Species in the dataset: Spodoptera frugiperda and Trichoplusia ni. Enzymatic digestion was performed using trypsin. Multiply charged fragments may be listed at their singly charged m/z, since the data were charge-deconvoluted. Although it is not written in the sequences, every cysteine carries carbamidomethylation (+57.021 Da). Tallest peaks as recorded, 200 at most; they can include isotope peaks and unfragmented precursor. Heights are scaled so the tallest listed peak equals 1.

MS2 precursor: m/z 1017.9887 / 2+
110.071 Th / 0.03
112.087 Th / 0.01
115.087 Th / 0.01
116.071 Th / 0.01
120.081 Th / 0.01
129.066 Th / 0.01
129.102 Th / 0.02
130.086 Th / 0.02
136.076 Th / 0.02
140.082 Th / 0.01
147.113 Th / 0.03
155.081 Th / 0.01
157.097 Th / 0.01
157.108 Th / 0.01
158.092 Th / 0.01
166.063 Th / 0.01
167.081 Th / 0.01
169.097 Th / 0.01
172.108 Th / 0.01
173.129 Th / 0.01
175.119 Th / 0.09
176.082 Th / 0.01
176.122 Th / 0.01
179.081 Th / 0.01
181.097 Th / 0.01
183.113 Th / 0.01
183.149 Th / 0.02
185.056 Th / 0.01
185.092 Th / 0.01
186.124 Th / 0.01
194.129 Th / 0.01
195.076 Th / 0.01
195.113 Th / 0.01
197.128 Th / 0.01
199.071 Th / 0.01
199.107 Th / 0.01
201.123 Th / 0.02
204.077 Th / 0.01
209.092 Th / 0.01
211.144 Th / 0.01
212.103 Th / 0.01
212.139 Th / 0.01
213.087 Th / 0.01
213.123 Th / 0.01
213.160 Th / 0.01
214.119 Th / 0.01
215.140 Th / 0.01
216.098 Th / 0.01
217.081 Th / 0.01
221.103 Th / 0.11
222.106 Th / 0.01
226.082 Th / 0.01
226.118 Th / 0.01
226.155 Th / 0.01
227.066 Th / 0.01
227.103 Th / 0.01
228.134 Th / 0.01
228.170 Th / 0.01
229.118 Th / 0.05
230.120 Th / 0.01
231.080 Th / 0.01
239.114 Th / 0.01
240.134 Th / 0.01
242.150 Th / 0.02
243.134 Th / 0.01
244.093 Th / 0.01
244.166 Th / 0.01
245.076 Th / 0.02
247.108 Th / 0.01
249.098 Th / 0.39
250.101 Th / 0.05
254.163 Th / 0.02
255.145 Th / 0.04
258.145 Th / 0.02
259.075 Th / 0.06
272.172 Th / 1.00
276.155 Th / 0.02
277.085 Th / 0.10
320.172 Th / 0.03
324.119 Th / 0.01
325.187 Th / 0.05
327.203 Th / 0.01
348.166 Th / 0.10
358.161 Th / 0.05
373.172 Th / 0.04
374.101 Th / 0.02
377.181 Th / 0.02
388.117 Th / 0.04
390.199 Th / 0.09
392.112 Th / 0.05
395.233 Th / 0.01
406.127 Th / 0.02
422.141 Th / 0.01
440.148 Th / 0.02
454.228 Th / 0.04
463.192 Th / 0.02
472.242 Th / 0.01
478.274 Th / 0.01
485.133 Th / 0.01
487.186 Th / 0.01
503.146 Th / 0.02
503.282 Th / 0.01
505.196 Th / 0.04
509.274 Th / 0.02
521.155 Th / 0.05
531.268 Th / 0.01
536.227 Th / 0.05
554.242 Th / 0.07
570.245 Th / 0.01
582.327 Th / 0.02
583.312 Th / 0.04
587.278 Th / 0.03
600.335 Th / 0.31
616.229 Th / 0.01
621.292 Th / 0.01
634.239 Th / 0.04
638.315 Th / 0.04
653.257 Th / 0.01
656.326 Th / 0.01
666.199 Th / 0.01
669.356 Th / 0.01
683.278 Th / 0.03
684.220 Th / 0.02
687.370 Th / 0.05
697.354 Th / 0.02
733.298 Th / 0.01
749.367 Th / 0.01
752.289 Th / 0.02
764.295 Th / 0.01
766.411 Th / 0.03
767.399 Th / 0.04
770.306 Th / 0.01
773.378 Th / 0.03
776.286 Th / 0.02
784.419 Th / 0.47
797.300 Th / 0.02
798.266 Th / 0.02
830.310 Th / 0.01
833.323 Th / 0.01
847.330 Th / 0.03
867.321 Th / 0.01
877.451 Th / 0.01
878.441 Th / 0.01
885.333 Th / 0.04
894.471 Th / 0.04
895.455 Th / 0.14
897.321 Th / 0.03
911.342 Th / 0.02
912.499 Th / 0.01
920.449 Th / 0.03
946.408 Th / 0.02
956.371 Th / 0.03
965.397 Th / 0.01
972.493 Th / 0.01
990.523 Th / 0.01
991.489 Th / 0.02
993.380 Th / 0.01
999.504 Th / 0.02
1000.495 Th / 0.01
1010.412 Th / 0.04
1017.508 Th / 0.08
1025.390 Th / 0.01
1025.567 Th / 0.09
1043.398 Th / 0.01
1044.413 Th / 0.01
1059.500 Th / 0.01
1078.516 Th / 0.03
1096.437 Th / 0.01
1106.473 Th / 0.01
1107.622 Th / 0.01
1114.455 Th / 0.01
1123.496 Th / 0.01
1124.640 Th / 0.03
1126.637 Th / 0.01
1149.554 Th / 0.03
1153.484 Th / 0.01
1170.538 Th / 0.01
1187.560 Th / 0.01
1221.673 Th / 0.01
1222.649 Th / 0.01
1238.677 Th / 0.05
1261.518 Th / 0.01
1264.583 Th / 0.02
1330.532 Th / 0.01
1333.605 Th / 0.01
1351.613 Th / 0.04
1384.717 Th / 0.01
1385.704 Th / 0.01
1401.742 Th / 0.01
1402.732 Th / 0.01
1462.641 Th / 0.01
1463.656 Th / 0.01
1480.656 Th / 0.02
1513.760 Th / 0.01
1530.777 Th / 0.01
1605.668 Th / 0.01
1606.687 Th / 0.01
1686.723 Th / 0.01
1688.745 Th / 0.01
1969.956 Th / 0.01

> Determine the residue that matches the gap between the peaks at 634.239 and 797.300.
The match is tyrosine (Y): gap 163.061, residue mass 163.063.

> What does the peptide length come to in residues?
Residue count: 17.

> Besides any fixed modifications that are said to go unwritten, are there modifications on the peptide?
Yes, it is modified: oxidation on M4.

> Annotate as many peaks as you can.
147.11  y1 +K
276.16  y2 +E
390.20  y3 +N
503.28  y4 +L
600.34  y5 +P
687.37  y6 +S
784.42  y7 +P
1025.57  y9 +LQ
1124.64  y10 +V
1238.68  y11 +N
1401.74  y12 +Y
1530.78  y13 +E
229.12  b2 +ID
358.16  b3 +E
505.20  b4 +M[Oxidation]
634.24  b5 +E
797.30  b6 +Y
911.34  b7 +N
1010.41  b8 +V
1123.50  b9 +L
129.10  y1-H2O
130.09  y1-NH3
258.15  y2-H2O
373.17  y3-NH3
582.33  y5-H2O
583.31  y5-NH3
669.36  y6-H2O
766.41  y7-H2O
767.40  y7-NH3
894.47  y8-H2O
895.46  y8-NH3
1384.72  y12-NH3
1513.76  y13-NH3
487.19  b4-H2O
616.23  b5-H2O
993.38  b8-NH3
1059.50  b9-CH4SO
1106.47  b9-NH3
1187.56  b10-CH4SO
201.12  a2
325.19  internal PLN
327.20  internal NVL
374.10  internal DEM[Oxidation]-H2O
377.18  internal YNV
388.12  internal EM[Oxidation]E-H2O
392.11  internal DEM[Oxidation]
406.13  internal EM[Oxidation]E
422.14  internal M[Oxidation]EY-H2O
440.15  internal M[Oxidation]EY
454.23  internal PLNE
509.27  internal PSPLN
521.16  internal DEM[Oxidation]E
638.32  internal PSPLNE
136.08  Y immonium
230.12  b2 M+1

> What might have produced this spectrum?
IDEM[Oxidation]EYNVLQPSPLNEK
Probability: 99%
Not ruled out: none

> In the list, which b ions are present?
b2, b3, b4, b5, b6, b7, b8 and b9.